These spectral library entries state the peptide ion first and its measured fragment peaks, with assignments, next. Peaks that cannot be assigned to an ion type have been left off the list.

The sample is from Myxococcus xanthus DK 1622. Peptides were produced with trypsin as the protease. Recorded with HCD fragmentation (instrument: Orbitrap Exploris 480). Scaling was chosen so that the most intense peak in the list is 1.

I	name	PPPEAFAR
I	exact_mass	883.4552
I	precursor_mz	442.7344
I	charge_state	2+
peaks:
345.682	0.303 y6++
393.224	0.016 y3
394.209	1.000 y7++
464.262	0.093 y4
593.304	0.087 y5
673.326	0.012 y6-NH3
690.357	0.612 y6
787.410	0.226 y7
$$$$
Est. probability: 0.99